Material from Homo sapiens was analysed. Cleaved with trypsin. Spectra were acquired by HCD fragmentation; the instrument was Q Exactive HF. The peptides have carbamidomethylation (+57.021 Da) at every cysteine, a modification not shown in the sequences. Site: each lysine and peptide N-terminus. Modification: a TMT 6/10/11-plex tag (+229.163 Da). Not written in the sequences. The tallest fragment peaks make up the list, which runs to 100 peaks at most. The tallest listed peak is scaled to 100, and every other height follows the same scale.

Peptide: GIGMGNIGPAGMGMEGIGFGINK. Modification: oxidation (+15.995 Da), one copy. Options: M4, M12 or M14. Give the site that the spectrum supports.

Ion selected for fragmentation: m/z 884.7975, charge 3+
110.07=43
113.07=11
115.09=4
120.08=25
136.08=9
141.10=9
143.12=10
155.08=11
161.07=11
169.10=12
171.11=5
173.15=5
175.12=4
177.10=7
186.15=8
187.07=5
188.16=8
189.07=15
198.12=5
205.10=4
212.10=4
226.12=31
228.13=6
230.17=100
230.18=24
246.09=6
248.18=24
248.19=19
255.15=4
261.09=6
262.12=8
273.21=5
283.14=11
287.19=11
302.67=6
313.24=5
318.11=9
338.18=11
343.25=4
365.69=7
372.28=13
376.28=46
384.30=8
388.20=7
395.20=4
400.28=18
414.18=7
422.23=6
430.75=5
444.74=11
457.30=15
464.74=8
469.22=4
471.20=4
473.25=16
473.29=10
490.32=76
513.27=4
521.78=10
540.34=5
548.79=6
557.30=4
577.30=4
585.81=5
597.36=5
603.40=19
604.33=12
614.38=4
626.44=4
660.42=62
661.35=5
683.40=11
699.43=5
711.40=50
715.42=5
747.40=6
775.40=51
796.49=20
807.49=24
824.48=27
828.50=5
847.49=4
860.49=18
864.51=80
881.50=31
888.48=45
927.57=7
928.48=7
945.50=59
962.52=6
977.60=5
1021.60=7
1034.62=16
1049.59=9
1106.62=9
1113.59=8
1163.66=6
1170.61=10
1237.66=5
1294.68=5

Position of the modification: M4. Written out: GIGM[Oxidation]GNIGPAGMGMEGIGFGINK. Localization to M4 is in line with b(6) at 775.40, b(7) at 888.48 and b(8) at 945.50; localization to M12 is not. The site that agrees with b(6) at 775.40, b(7) at 888.48 and b(8) at 945.50 is M4 and not M14.

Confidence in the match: 99%
Labelled peaks: immonium F at 120.08 | internal PA-CO at 141.10 | internal IG-CO at 143.12 | internal GP at 155.08 | internal GM-CO at 161.07 | internal PA at 169.10 | internal IG at 171.11 | internal GF-CO at 177.10 | internal EG at 187.07 | internal GM at 189.07 | internal GF at 205.10 | internal GPA at 226.12 | internal NI at 228.13 | cleaved tag at 230.17 | internal GMG at 246.09 | internal ME at 261.09 | internal GFG at 262.12 | internal GPAG at 283.14 | b(1) at 287.19 | internal GME at 318.11 | a(2) at 372.28 | y(1) at 376.28 | b(2) at 400.28 | internal PAGMG at 414.18 | b(3) at 457.30 | y(2)-NH3 at 473.29 | y(2) at 490.32 | b(4)-CH4SO at 540.34 | b(5)-CH4SO at 597.36 | y(3) at 603.40 | b(4) at 604.33 | y(4) at 660.42 | b(5) at 661.35 | b(6)-CH4SO at 711.40 | a(6) at 747.40 | b(6) at 775.40 | y(5) at 807.49 | b(7)-CH4SO at 824.48 | y(6)-NH3 at 847.49 | a(7) at 860.49 | y(6) at 864.51 | b(8)-CH4SO at 881.50 | b(7) at 888.48 | b(8)-NH3 at 928.48 | b(8) at 945.50 | y(7) at 977.60 | y(8) at 1034.62 | b(10)-CH4SO at 1049.59 | b(11)-CH4SO at 1106.62 | b(10) at 1113.59 | y(9) at 1163.66 | b(11) at 1170.61 | b(12)-CH4SO at 1237.66 | b(13)-CH4SO at 1294.68